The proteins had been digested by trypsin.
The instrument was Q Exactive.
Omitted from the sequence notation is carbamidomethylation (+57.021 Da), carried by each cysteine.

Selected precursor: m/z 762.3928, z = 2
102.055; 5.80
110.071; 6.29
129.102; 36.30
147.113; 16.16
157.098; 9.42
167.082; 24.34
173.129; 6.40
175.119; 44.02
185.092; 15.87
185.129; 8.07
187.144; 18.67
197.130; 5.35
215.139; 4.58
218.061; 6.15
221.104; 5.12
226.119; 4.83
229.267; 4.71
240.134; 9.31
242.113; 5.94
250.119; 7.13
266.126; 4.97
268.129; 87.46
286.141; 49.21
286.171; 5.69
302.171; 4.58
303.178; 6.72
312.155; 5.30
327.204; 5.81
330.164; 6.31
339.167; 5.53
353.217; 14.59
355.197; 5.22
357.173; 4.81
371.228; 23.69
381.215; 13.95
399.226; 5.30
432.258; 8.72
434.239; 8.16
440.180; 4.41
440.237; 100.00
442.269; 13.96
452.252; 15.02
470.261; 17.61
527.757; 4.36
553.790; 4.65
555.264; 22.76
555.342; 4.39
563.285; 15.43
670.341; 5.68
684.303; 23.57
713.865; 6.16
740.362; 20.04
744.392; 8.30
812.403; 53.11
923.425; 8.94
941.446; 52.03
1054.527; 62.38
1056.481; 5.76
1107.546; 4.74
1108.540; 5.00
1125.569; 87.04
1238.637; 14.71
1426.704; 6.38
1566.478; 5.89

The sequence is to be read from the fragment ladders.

The 2+ precursor ion, m/z 762.3928, has neutral mass 1522.771 Da.

y-ion ladder, read starting at the C-terminus, from H2O plus a proton (19.018):
y1 175.119: +156.101 = R
y2 303.178: +128.059 = Q
y3 440.237: +137.059 = H
y4 555.264: +115.027 = D
y5 684.303: +129.039 = E
y6 812.403: +128.100 = K
y7 941.446: +129.043 = E
y8 1054.527: +113.081 = L/I
y9 1125.569: +71.042 = A
y10 1238.637: +113.068 = L/I
Difference between MH+ and the last y ion: 285.14 = a gap that may be E + R, or V + W (this step gives no order)

Beginning at a proton (1.007), read the b ions from the N-terminus:
b2 185.092: +184.085 = a gap that may be P + S (this step gives no order)
b3 286.141: +101.049 = T
b4 399.226: +113.085 = L/I
b5 470.261: +71.035 = A

These steps get as far as [184.085]TLALEKEDHQR, leaving the gaps open. Any L could be I.

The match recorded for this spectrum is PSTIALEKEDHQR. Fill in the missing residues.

PS accounts for the 184.085 gap (calc. 184.085).
Peptide mass: 1522.774 Da (calculated).

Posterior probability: 99%
What each peak is: y1 175.119 | y2 303.178 | y3 440.237 | y4 555.264 | y5 684.303 | y6 812.403 | y7 941.446 | y8 1054.527 | y9 1125.569 | y9++ 563.285 | y10 1238.637 | y11++ 670.341 | y12++ 713.865 | b2 185.092 | b3 286.141 | b4 399.226 | b5 470.261 | y7-H2O 923.425 | y9-H2O 1107.546 | y9-NH3 1108.540 | b2-H2O 167.082 | b3-H2O 268.129 | b4-H2O 381.215 | b5-H2O 452.252 | a2 157.098 | a4 371.228 | a5 442.269 | internal IA 185.129 | internal TI-CO 187.144 | internal TI-H2O 197.130 | internal TI 215.139 | internal HQ 266.126 | internal STI 302.171 | imm(E) 102.055 | imm(H) 110.071